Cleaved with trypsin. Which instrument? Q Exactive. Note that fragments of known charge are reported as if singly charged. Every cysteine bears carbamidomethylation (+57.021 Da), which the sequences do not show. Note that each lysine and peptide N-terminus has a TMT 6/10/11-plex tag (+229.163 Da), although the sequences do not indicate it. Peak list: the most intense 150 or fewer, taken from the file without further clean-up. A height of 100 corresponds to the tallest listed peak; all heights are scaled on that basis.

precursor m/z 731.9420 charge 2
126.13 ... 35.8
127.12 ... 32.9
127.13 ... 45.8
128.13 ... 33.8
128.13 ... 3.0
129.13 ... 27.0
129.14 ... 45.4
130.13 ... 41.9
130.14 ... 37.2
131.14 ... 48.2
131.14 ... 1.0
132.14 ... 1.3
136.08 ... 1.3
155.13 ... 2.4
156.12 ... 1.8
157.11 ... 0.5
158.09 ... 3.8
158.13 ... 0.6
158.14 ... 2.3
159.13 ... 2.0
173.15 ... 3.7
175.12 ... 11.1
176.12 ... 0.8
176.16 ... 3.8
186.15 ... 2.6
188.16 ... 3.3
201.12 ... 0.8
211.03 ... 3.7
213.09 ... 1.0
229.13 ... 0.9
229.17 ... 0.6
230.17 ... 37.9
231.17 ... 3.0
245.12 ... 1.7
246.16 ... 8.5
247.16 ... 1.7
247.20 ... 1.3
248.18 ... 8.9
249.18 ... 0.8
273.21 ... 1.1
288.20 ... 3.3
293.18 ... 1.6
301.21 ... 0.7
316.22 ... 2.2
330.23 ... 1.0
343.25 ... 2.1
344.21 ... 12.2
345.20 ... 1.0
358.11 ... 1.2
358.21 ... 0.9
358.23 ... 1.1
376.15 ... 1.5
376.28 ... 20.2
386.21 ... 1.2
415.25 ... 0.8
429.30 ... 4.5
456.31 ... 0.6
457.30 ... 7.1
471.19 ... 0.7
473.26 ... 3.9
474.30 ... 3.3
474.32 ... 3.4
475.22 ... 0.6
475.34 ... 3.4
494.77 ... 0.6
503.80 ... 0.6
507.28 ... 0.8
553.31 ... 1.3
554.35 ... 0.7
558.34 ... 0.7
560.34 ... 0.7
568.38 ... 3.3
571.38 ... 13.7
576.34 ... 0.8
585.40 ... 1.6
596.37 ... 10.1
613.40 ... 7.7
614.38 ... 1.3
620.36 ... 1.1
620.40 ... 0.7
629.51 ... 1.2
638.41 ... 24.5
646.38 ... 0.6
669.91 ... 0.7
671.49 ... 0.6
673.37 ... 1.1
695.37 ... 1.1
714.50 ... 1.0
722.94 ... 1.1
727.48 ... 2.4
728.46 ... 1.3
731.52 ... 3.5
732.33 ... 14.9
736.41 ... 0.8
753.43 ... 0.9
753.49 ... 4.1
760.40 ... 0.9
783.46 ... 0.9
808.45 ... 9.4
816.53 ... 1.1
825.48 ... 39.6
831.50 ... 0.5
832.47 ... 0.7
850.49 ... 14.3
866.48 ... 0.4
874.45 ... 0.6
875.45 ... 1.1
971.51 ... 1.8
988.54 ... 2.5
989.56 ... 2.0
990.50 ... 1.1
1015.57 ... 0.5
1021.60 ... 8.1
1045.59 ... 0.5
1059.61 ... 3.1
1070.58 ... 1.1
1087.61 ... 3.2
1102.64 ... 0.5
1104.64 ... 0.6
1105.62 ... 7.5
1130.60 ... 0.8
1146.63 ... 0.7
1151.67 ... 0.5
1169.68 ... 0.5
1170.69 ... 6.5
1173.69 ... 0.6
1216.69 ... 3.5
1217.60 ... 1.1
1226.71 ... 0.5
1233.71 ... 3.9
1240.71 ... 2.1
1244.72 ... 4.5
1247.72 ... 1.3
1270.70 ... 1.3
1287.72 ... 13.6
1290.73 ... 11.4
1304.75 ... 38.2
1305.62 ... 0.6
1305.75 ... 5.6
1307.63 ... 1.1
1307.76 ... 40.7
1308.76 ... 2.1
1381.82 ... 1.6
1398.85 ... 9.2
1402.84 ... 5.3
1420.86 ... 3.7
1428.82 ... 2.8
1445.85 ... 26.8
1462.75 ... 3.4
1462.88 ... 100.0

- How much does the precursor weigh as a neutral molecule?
  1461.869 Da, the result of (m/z minus 1.00728) times 2.

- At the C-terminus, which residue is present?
  Lysine, symbol K.

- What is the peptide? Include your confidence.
  NLRPDYVK
Estimated probability: 98%

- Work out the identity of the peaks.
  prec: 1462.88
reporter ion: 131.14
reporter ion: 127.13
reporter ion: 129.14
reporter ion: 130.13
b5: 825.48
cleaved tag: 230.17
reporter ion: 130.14
reporter ion: 126.13
reporter ion: 128.13
reporter ion: 127.12
reporter ion: 129.13
y3: 638.41
y1: 376.28
y5: 850.49
b1: 344.21
b3-NH3: 596.37
b5-NH3: 808.45
b3: 613.40
b2: 457.30
a2: 429.30
y2: 475.34
b7: 1087.61
a7: 1059.61
cleaved tag isotope: 231.17
reporter ion: 128.13
b6: 988.54
a1: 316.22
y6-NH3: 989.56
b6-NH3: 971.51
a3: 585.40
internal-PDY: 376.15
reporter ion isotope: 132.14
Imm-Y: 136.08
prec-H2O++: 722.94
b7-NH3: 1070.58
reporter ion: 131.14
y4: 753.43
y4-NH3: 736.41
y5-H2O: 832.47
y3-H2O: 620.40
y7++: 560.34
y6++: 503.80
internal-PDYV: 475.22
b6++: 494.77
y7-NH3: 1102.64

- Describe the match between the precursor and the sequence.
  The mass error is -1.0 ppm, as the calculated m/z is 731.9427.

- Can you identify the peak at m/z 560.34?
  Identity of m/z 560.34: y7++ - the last 7 residues (LRPDYVK), charge 2+.

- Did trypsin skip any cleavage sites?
  None present.

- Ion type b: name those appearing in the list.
  b1, b2, b3, b5, b6 and b7.